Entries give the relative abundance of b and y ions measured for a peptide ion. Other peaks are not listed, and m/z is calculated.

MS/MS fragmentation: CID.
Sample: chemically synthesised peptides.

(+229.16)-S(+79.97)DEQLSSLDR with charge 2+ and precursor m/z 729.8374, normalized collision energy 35
289.151 2 y5++
290.146 3 y2
345.693 2 y6++
397.169 4 b1
403.230 4 y3
409.722 2 y7++
474.243 6 y8++
490.262 7 y4
512.195 28 b2
531.757 4 y9++
577.294 13 y5
641.238 13 b3
690.378 100 y6
769.297 15 b4
818.437 18 y7
882.381 16 b5
947.479 49 y8
969.413 1 b6
1056.445 2 b7
1062.506 9 y9
1169.529 2 b8
1284.556 20 b9

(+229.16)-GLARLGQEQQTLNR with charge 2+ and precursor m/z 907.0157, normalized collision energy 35
287.192 7 b1
289.162 2 y2
400.276 15 b2
402.246 5 y3
463.293 3 b7++
471.313 14 b3
503.294 7 y4
527.814 7 b8++
591.843 7 b9++
593.812 8 y10++
627.414 19 b4
631.352 4 y5
655.873 20 b10++
671.863 7 y11++
706.396 32 b11++
707.381 7 y12++
740.498 14 b5
759.411 55 y6
762.938 19 b12++
763.924 10 y13++
797.519 21 b6
819.960 100 b13++
888.453 18 y7
925.578 14 b7
1016.512 4 y8
1054.621 62 b8
1073.533 29 y9
1182.679 10 b9
1186.617 33 y10
1310.738 11 b10
1411.786 6 b11
1413.756 1 y12
1524.870 9 b12
1638.912 36 b13

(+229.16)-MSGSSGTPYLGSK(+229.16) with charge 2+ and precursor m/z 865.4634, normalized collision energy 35
361.211 12 b1
376.276 12 y1
447.268 1 y6++
448.243 10 b2
463.308 10 y2
505.264 9 b3
520.329 41 y3
592.296 13 b4
633.413 24 y4
679.328 13 b5
736.350 18 b6
796.477 6 y5
837.397 74 b7
893.529 100 y6
994.577 8 y7
1051.599 18 y8
1097.513 20 b9
1138.631 13 y9
1210.598 22 b10
1225.663 8 y10
1267.619 7 b11
1282.684 12 y11
1354.651 6 b12
1369.716 20 y12

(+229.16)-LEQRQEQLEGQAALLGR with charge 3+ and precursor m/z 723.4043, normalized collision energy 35
232.140 2 y2
343.254 9 b1
345.224 4 y3
364.724 1 y7++
378.732 11 b4++
442.761 3 b5++
458.309 5 y4
472.297 29 b2
507.283 28 b6++
514.298 1 y10++
529.346 10 y5
571.312 14 b7++
600.355 24 b3
627.854 9 b8++
692.375 23 b9++
728.441 4 y7
756.457 3 b4
785.463 100 y8
820.434 22 b12++
848.958 33 y15++
855.952 41 b13++
884.515 2 b5
912.494 39 b14++
913.479 22 y16++
914.505 31 y9
969.036 11 b15++
997.547 29 b16++
1013.558 3 b6
1027.589 13 y10
1141.616 2 b7
1155.648 14 y11
1254.700 1 b8
1284.691 3 y12
1383.743 1 b9
1412.749 4 y13

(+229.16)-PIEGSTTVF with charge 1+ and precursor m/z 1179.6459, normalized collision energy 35
440.307 14 b2
569.350 34 b3
626.371 13 b4
713.403 22 b5
814.451 31 b6
853.430 9 y8
915.498 72 b7
1014.567 100 b8

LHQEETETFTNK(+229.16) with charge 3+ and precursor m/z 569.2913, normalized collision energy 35
245.663 3 y2++
251.150 10 b2
296.187 15 y3++
369.721 15 y4++
376.276 35 y1
379.209 3 b3
420.245 10 y5++
434.196 4 b7++
484.766 20 y6++
490.319 62 y2
508.251 4 b4
535.290 10 y7++
558.254 100 b9++
591.366 60 y3
599.811 20 y8++
608.778 73 b10++
637.294 5 b5
664.333 1 y9++
665.799 24 b11++
728.362 2 y10++
738.435 9 y4
839.482 2 y5
867.384 14 b7
968.525 13 y6
1115.500 7 b9

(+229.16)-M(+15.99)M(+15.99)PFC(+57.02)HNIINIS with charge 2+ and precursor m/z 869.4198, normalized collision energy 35
524.241 1 b2
533.229 1 b6++
590.251 19 b7++
646.793 26 b8++
703.335 22 b9++
760.357 62 b10++
768.362 4 b4
810.447 2 y7
816.899 100 b11++
928.393 2 b5
1065.452 4 b6
1179.495 2 b7
1214.599 1 y10
1292.579 2 b8

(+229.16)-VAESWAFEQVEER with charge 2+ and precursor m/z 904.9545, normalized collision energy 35
304.162 26 y2
329.239 37 b1
400.276 37 b2
433.204 7 y3
468.725 2 y7++
529.318 71 b3
532.273 9 y4
616.350 49 b4
660.331 50 y5
740.839 2 y12++
789.374 23 y6
802.430 44 b5
873.467 98 b6
936.442 42 y7
1007.479 64 y8
1020.535 51 b7
1149.578 66 b8
1193.559 50 y9
1277.636 34 b9
1280.591 93 y10
1376.705 24 b10
1409.633 33 y11
1480.670 100 y12
1505.747 41 b11
1634.790 26 b12

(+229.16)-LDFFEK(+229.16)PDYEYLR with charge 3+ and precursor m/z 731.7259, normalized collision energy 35
343.254 13 b1
451.266 27 y3
458.281 68 b2
580.309 3 y4
605.350 17 b3
619.863 86 b6++
656.859 42 y8++
668.389 6 b7++
721.380 6 y9++
743.372 100 y5
752.418 8 b4
794.914 10 y10++
807.434 13 b9++
858.399 12 y6
868.448 49 y11++
871.956 87 b10++
881.461 29 b5
925.962 27 y12++
953.487 27 b11++
955.452 31 y7
1010.029 28 b12++
1238.719 2 b6
1312.710 2 y8